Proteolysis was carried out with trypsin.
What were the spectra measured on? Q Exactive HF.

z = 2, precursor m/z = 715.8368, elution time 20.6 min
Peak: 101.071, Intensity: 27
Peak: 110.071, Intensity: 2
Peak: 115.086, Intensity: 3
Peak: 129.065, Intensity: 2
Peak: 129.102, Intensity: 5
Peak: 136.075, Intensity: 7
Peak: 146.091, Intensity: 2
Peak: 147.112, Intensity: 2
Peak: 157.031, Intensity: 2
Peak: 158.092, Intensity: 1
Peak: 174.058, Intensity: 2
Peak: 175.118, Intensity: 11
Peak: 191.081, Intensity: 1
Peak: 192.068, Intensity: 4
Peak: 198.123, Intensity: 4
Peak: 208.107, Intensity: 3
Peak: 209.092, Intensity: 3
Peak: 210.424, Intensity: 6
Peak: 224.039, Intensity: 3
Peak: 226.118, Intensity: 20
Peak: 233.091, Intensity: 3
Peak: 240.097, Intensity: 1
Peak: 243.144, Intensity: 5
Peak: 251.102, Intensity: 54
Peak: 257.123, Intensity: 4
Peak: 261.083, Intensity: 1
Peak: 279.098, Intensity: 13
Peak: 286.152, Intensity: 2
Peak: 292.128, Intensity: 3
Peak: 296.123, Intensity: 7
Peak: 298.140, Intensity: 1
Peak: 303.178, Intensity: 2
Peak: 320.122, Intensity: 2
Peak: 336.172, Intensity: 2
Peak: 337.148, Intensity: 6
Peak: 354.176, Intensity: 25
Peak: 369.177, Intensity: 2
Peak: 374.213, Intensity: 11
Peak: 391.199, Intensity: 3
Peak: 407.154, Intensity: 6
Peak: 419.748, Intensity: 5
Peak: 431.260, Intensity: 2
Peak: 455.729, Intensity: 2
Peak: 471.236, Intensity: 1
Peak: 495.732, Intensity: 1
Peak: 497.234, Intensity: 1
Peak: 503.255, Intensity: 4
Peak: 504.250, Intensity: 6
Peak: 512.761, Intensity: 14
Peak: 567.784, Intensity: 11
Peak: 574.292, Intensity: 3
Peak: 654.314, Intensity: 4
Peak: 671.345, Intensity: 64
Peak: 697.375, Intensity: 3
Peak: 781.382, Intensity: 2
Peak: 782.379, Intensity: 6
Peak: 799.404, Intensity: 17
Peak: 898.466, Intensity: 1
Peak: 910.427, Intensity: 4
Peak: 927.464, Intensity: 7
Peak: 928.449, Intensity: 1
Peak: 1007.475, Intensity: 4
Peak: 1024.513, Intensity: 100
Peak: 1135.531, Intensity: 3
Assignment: DYQPQQPAEAQR
Certainty: 0.99
PTMs: none; Elemental formula: C60H91N19O22; Calculated monoisotopic mass: 1429.6586 Da; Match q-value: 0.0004; Residues the ladder does not order: D1-Y2
Peak labels: 101.071 imm Q | 136.075 imm Y | 158.092 y1-NH3 | 175.118 y1 | 198.123 QP-CO internal | 226.118 QP internal | 251.102 a2 | 257.123 QQ internal | 261.083 b2-H2O | 279.098 b2 | 286.152 y2-NH3 | 292.128 YQ internal | 298.140 PAE internal | 303.178 y2 | 354.176 QPQ internal | 369.177 PAEA internal | 374.213 y3 | 391.199 y7-H2O²⁺ | 407.154 b3 | 497.234 PAEAQ internal | 503.255 y4 | 504.250 y9-NH3²⁺ | 512.761 y9²⁺ | 567.784 y10-H2O²⁺ | 574.292 y5 | 654.314 y6-NH3 | 671.345 y6 | 782.379 y7-NH3 | 799.404 y7 | 910.427 y8-NH3 | 927.464 y8 | 1024.513 y9